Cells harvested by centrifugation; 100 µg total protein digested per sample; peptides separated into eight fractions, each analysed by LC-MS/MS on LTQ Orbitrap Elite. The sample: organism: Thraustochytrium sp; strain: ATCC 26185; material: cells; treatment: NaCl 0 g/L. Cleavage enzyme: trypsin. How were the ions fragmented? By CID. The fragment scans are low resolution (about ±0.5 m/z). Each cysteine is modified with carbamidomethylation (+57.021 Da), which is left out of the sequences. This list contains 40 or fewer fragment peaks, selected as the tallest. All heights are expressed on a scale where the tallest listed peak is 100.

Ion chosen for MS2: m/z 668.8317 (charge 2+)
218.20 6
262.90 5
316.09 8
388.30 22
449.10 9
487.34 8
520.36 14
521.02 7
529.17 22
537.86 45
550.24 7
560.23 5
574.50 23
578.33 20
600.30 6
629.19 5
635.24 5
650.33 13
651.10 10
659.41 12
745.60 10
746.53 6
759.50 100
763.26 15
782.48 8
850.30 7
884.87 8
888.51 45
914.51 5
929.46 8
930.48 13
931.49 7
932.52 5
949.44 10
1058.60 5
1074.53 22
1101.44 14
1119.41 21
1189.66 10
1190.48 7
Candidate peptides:
- FDWEGQSVGIAK (prob. 0.99)
Precursor error: +2.2 ppm; Cleavages seen: 9 of 11; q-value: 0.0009; Neutral mass: 1335.649 Da; Order taken from the database: G9-I10, A11-K12
Fragment ions: 218.20 y2, 262.90 b2, 388.30 y4, 449.10 b3, 487.34 y5, 537.86 y10^2, 550.24 a4, 560.23 b4-18, 574.50 y6, 578.33 b4, 635.24 b5, 759.50 y8, 763.26 b6, 850.30 b7, 888.51 y9, 949.44 b8, 1074.53 y10, 1101.44 b10-18, 1119.41 b10, 1189.66 y11